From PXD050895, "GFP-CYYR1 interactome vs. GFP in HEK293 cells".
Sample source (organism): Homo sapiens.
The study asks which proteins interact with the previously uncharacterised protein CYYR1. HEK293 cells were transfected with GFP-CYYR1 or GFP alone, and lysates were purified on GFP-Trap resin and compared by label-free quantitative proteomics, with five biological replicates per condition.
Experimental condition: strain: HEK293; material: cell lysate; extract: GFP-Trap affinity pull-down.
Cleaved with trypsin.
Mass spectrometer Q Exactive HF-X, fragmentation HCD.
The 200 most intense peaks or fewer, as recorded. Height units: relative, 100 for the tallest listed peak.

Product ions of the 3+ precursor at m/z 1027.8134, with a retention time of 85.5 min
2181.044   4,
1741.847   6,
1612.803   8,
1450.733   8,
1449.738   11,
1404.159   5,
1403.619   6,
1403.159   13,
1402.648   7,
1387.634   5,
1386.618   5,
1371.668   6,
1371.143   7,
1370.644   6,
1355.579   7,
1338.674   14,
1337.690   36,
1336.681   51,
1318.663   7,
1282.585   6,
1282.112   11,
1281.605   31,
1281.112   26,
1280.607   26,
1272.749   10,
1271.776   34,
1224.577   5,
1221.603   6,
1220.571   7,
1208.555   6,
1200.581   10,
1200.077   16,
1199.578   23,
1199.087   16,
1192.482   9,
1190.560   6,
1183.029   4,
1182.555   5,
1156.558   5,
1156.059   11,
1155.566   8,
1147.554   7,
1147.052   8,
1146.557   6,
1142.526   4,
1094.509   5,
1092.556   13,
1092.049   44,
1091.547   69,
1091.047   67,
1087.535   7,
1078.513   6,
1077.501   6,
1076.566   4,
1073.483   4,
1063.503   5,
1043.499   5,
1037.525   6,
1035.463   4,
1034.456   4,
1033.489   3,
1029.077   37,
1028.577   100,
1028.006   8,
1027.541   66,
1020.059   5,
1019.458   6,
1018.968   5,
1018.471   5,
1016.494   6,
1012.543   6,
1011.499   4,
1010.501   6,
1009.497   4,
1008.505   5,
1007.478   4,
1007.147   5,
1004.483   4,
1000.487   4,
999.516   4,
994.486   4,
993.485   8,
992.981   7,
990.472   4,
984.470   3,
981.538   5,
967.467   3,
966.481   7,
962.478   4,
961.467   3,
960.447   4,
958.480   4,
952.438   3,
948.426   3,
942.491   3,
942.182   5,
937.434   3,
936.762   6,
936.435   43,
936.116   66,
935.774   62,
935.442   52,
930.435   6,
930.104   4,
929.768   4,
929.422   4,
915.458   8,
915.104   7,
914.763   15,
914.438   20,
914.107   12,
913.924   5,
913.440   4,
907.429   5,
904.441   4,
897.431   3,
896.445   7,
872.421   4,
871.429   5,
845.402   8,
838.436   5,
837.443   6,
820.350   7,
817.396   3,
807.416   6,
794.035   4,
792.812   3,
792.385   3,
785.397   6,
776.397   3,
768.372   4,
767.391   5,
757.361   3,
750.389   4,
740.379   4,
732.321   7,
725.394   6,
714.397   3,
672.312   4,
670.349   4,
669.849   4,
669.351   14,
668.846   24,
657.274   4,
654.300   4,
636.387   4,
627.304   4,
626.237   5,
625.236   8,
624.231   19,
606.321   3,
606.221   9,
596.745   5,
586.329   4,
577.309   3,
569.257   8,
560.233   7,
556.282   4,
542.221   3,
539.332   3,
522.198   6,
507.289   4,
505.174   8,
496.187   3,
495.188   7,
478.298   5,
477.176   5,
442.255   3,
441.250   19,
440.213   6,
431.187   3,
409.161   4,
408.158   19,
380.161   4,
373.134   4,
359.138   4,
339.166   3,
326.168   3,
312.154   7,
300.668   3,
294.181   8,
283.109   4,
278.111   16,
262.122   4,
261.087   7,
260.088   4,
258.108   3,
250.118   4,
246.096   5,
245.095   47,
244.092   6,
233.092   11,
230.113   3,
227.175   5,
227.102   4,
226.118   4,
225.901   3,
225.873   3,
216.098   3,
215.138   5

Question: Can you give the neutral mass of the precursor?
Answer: 3080.418 Da = 3 × (m/z − 1.00728).

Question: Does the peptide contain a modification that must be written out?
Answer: Yes, this peptide carries oxidation on M4.

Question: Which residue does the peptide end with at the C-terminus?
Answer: Residue: lysine (K).

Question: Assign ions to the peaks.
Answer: 294.181 -> y2 | 441.250 -> y3 | 556.282 -> y4 | 981.538 -> y8 | 1336.681 -> y11 | 668.846 -> y11(2+) | 725.394 -> y12(2+) | 1612.803 -> y13 | 1741.847 -> y14 | 871.429 -> y14(2+) | 992.981 -> y16(2+) | 2181.044 -> y18 | 1091.047 -> y18(2+) | 1155.566 -> y19(2+) | 1199.087 -> y20(2+) | 1280.607 -> y21(2+) | 1402.648 -> y23(2+) | 935.442 -> y23(3+) | 278.111 -> b2 | 522.198 -> b4 | 1221.603 -> y10-18 | 1318.663 -> y11-18 | 984.470 -> y16-17(2+) | 1146.557 -> y19-18(2+) | 1190.560 -> y20-17(2+) | 261.087 -> b2-17 | 505.174 -> b4-17 | 250.118 -> a2 | 312.154 -> PVD internal | 326.168 -> EPV internal | 359.138 -> NPM(ox) internal | 373.134 -> DQE internal | 408.158 -> PM(ox)Y internal | 440.213 -> PVDQ internal | 495.188 -> PM(ox)YS internal | 569.257 -> PVDQE internal | 624.231 -> PM(ox)YSE internal | 732.321 -> PVDQEY internal | 409.161 -> PM(ox)Y internal 13C | 442.255 -> y3 13C | 625.236 -> PM(ox)YSE internal 13C | 626.237 -> PM(ox)YSE internal 13C2 | 669.351 -> y11(2+) 13C | 669.849 -> y11(2+) 13C2 | 670.349 -> y11(2+) 13C3 | 935.774 -> y23(3+) 13C | 936.116 -> y23(3+) 13C2 | 993.485 -> y16(2+) 13C | 1091.547 -> y18(2+) 13C | 1092.049 -> y18(2+) 13C2 | 1092.556 -> y18(2+) 13C3 | 1147.052 -> y19-18(2+) 13C | 1147.554 -> y19-18(2+) 13C2 | 1156.059 -> y19(2+) 13C | 1156.558 -> y19(2+) 13C2 | 1281.112 -> y21(2+) 13C | 1281.605 -> y21(2+) 13C2 | 1282.112 -> y21(2+) 13C3 | 1337.690 -> y11 13C | 1403.159 -> y23(2+) 13C

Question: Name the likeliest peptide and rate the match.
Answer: YNPM(ox)YSEPVDQEYLPEELRGVDFFK, probability 0.99